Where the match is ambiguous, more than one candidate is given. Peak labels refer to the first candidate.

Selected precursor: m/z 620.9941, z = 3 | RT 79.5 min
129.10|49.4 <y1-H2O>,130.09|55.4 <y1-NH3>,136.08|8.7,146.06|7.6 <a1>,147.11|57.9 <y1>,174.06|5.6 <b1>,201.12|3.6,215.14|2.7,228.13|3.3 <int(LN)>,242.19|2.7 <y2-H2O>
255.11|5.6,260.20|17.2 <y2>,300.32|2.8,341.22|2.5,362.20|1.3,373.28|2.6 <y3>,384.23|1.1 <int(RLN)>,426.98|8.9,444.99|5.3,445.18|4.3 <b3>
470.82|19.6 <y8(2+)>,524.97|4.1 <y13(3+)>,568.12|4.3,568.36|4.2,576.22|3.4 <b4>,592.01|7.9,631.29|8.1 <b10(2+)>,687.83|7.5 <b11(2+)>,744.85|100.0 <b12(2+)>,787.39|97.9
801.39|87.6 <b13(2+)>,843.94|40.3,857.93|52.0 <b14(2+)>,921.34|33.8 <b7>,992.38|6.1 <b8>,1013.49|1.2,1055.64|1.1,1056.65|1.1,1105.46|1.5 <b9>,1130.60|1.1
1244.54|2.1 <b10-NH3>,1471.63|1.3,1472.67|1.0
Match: (+42.01)-MDRMTEDALRLNLLK
Certainty: 0.99
PTMs: acetylation on the N-terminus
Chemical formula: C78H137N23O25S2
Matched intensity: 72%
Bonds covered: 12 of 14
Source protein: Transcriptional repressor p66-beta (Gatad2b, Q8VHR5)
Protein's organism: Mus musculus
Residues whose order the peaks leave open: T5-D7

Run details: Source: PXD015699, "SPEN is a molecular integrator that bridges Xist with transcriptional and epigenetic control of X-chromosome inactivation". The sample was prepared from Mus musculus. Recorded for this sample: material: nuclear extract; extract: GFP-trap immunoprecipitate. Enzyme used for proteolysis: trypsin. Acquired on Q Exactive HF-X with HCD.